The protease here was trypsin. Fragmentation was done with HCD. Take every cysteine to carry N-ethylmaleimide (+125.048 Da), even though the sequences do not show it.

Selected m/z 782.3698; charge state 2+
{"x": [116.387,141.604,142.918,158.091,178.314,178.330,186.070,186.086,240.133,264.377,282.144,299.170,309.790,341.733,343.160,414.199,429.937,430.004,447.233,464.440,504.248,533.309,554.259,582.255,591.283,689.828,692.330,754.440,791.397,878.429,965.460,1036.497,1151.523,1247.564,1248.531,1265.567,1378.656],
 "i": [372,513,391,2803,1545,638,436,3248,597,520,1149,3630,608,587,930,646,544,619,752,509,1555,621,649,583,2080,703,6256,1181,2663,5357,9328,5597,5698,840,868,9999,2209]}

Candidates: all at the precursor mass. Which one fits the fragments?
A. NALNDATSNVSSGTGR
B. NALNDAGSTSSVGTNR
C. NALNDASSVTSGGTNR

Select C (NALNDASSVTSGGTNR). b and y ion matches: 8 for A, 9 for B and 14 for C.

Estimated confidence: 0.99
Peak assignments: 447.233 = y4; 504.248 = y5; 591.283 = y6; 692.330 = y7; 791.397 = y8; 878.429 = y9; 965.460 = y10; 1036.497 = y11; 1151.523 = y12; 1265.567 = y13; 1378.656 = y14; 689.828 = y14++; 186.086 = b2; 299.170 = b3; 1247.564 = y13-H2O; 1248.531 = y13-NH3; 282.144 = b3-NH3; 582.255 = b6-NH3; 158.091 = a2; 343.160 = LND internal; 414.199 = ALND internal